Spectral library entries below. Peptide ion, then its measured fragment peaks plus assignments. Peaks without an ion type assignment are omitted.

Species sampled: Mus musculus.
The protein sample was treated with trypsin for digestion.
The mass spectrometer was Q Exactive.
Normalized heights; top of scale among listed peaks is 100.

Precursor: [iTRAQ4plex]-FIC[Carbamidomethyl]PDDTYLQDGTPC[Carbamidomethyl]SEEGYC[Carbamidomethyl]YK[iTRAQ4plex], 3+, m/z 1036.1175
101.071 5 imm. Q
133.043 14 imm. C(cam)
136.076 100 imm. Y
145.109 38 cleaved tag
199.071 7 internal-DT-H2O
213.087 6 internal-PD
217.082 8 internal-DT
230.096 30 internal-C[Carbamidomethyl]P-CO
242.149 10 internal-LQ
244.093 14 internal-QD
248.070 8 internal-C[Carbamidomethyl]S
249.160 6 internal-YL-CO
256.093 6 internal-DGT-H2O
258.090 30 internal-C[Carbamidomethyl]P
264.182 8 a1
274.104 8 internal-DGT
274.121 7 internal-IC[Carbamidomethyl]
277.154 6 internal-YL
291.215 82 y1
292.178 53 b1
328.113 26 internal-PDD
345.122 11 internal-PC[Carbamidomethyl]S
357.176 7 internal-LQD
377.267 6 a2
405.261 41 b2
429.160 11 internal-PDDT
446.170 6 internal-TPC[Carbamidomethyl]S
454.278 65 y2
474.167 9 internal-PC[Carbamidomethyl]SE
488.143 10 internal-C[Carbamidomethyl]PDD
537.303 30 a3
565.292 100 b3
597.280 7 y3-NH3
614.308 62 y3
718.801 8 y10^2+
719.308 9 y10^2+ 13C
777.374 48 b5
834.394 48 y5
892.400 57 b6
945.431 9 y6-H2O
963.436 27 y6
975.436 48 b7-H2O
993.442 34 b7
1074.470 6 y7-H2O
1092.473 9 y7
1128.516 7 a8
1138.502 10 b8-H2O
1156.512 21 b8
1179.510 31 y8
1339.539 14 y9
1436.595 23 y10
How sure: 99%

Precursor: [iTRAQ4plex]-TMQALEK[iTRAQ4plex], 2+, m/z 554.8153
101.071 7 imm. Q
102.055 10 imm. E
145.108 68 cleaved tag
218.162 38 a1
246.157 41 b1
274.187 3 y1-NH3
291.215 100 y1
331.143 9 internal-MQA
349.203 5 a2
377.197 14 b2
402.248 17 y2-H2O
420.257 45 y2
477.262 11 a3
505.257 37 b3
533.343 47 y3
545.814 12 precursor-H2O^2+
548.299 5 a4
576.293 36 b4
604.379 59 y4
689.377 14 b5
714.429 7 y5-H2O
715.411 24 y5-NH3
732.438 23 y5
863.478 46 y6
How sure: 99%

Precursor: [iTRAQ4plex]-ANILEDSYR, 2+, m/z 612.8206
112.087 3 imm. R-NH3
136.076 29 imm. Y
145.108 29 cleaved tag
157.108 2 y1-H2O
158.092 15 y1-NH3
175.119 56 y1
188.151 18 a1
200.139 7 internal-NI-CO
216.145 19 b1
223.108 10 internal-SY-CO
228.134 5 internal-NI
243.134 4 internal-LE
251.102 4 internal-SY
302.195 5 a2
321.155 13 y2-NH3
330.189 58 b2
338.183 8 y2
341.217 3 internal-NIL
358.160 5 internal-LED
407.204 4 y3-H2O
408.187 6 y3-NH3
415.279 38 a3
425.214 100 y3
443.274 52 b3
523.215 6 y4-NH3
528.363 3 a4
540.241 25 y4
556.358 20 b4
603.814 4 precursor-H2O^2+
604.308 3 precursor-NH3^2+
651.274 4 y5-H2O
652.257 4 y5-NH3
669.284 26 y5
685.402 10 b5
765.343 5 y6-NH3
782.367 63 y6
800.426 17 b6
869.452 5 b7-H2O
887.463 4 b7
895.452 25 y7
992.468 10 y8-NH3
1009.495 52 y8
How sure: 99%

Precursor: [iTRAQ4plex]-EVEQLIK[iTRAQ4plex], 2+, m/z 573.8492
101.071 4 imm. Q
145.108 40 cleaved tag
201.124 3 internal-VE-CO
214.155 2 internal-QL-CO
229.118 3 internal-VE
240.098 4 internal-EQ-H2O
242.150 3 internal-QL
246.157 24 a1
258.108 6 internal-EQ
274.152 40 b1
291.215 100 y1
345.226 7 a2
353.182 2 internal-EQL-H2O
357.177 8 internal-VEQ
371.192 4 internal-EQL
373.221 16 b2
404.299 42 y2
470.260 3 internal-VEQL
474.270 4 a3
502.264 24 b3
517.384 18 y3
564.849 6 precursor-H2O^2+
565.342 7 precursor-NH3^2+
602.326 5 a4
627.432 4 y4-H2O
628.416 12 y4-NH3
630.322 36 b4
645.443 10 y4
715.409 4 a5
743.407 19 b5
756.477 5 y5-H2O
774.486 16 y5
856.488 3 b6
873.554 16 y6
How sure: 99%